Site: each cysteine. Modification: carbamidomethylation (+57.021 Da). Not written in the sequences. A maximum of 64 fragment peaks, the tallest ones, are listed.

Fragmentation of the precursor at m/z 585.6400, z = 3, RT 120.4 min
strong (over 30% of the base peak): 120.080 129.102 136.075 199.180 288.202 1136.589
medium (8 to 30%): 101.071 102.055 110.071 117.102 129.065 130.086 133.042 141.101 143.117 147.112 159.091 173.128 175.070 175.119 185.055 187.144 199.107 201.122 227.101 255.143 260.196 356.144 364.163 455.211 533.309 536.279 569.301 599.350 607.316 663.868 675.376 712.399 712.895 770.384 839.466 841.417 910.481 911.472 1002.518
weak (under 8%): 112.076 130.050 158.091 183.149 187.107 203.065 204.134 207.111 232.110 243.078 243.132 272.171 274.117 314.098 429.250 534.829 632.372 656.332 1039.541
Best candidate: N(deam)SEPEEVIPSRLDIR
Match probability: 80%
Other possibilities: NSEPEEVIPSRLDIR selected as M+1 (5%)
Precursor neutral mass: 1753.898 Da
Labelled peaks (first sequence): 175.119 y1; 288.202 y2; 534.829 y9++; 599.350 y10++; 663.868 y11++; 712.399 y12++; 203.065 b2; 158.091 y1-NH3; 839.466 y7-NH3; 185.055 b2-H2O; 314.098 b3-H2O; 175.070 a2; 356.144 internal-EPE; 455.211 internal-PEEV; 569.301 internal-PSRLD; 102.055 E immonium; 712.895 y12++ 13C

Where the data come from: Organism of origin: Homo sapiens. Recorded for this sample: strain: HUVEC (primary human umbilical vein endothelial cells); material: endothelial cells; treatment: interleukin 1-beta; extract: nuclear protein fraction; method: label-free DDA, Q Exactive. Peptides were produced with trypsin as the protease. The experiment used HCD for fragmentation.